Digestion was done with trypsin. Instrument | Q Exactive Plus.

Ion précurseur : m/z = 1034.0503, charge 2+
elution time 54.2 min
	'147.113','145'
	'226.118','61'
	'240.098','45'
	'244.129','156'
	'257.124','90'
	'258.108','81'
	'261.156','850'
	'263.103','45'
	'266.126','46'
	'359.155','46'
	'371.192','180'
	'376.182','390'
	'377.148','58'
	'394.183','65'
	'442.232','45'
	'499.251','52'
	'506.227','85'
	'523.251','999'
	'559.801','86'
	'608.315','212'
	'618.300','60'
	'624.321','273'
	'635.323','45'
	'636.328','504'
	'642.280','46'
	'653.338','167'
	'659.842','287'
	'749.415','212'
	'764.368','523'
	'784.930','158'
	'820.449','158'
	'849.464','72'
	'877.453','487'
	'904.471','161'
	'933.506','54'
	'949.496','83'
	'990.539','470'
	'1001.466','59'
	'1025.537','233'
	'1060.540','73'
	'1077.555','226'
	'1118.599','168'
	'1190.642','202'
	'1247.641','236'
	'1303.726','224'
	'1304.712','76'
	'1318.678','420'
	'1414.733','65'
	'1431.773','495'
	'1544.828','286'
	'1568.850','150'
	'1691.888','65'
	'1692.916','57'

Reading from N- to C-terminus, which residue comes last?
It is lysine (K).

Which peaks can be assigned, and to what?
y1: 147.113
y2: 261.156
y3: 376.182
y4: 523.251
y5: 636.328
y6: 749.415
y7: 820.449
y8: 949.496
y9: 1077.555
y10: 1190.642
y11: 1303.726
y13: 1568.850
y13^2: 784.930
b3: 371.192
b4: 499.251
b6: 764.368
b7: 877.453
b8: 990.539
b9: 1118.599
b9^2: 559.801
b10: 1247.641
b10^2: 624.321
b11: 1318.678
b11^2: 659.842
b12: 1431.773
b13: 1544.828
b14: 1691.888
y2-NH3: 244.129
y3-NH3: 359.155
y4-NH3: 506.227
y9-NH3: 1060.540
y15-NH3^2: 904.471
b5-H2O: 618.300
b12-NH3: 1414.733
a7: 849.464
precursor-NH3^2: 1025.537
internal EQ-H2O: 240.098
internal QQ: 257.124
internal EQ: 258.108
internal FD: 263.103
internal QH: 266.126
internal FDN: 377.148
internal QQH: 394.183
internal IQEA: 442.232

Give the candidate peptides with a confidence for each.
1. LEQQHQLIQEALIFDNK, 0.99

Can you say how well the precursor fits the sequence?
The m/z calculates to 1034.0471, so the error is +3.1 ppm.